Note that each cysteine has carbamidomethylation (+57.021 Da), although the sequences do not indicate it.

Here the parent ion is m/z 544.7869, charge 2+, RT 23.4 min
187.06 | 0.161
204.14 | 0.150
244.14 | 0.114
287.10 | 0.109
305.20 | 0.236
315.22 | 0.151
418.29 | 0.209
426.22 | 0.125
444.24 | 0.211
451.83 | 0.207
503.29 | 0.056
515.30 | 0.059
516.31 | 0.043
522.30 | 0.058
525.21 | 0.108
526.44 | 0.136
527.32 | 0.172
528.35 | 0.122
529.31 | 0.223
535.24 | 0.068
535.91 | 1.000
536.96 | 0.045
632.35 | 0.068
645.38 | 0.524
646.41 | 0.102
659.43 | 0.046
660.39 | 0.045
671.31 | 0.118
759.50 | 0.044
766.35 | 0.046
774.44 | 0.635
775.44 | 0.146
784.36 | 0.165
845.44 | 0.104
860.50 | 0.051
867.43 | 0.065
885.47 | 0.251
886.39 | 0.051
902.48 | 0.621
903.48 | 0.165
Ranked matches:
1. GEGAEVQLTGK (prob. 0.99)
Molecular formula: C45H77N13O18
Calculated monoisotopic mass: 1087.5510 Da
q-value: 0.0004
Order not shown by the fragments: G1-E2, V6-Q7, G10-K11
Labelled peaks:
187.06,b2
204.14,y2
244.14,b3
287.10,a4
305.20,y3
315.22,b4
418.29,y4
426.22,b5-H2O
444.24,b5
451.83,y9++
515.30,a6
525.21,b6-H2O
529.31,y5-NH3
535.91,parent-H2O++
645.38,y6
646.41,y6 M+1
671.31,b7
766.35,b8-H2O
774.44,y7
775.44,y7 M+1
784.36,b8
845.44,y8
867.43,b9-H2O
885.47,b9
886.39,b9 M+1
902.48,y9
903.48,y9 M+1

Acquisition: Recorded for this sample: run type: standard; material: synthetic tryptic peptide pool. The measurements used Orbitrap Fusion ETD as the mass spectrometer and CID for fragmentation. Fragment tolerance: 0.5 m/z. These are synthetic peptides, not a digest.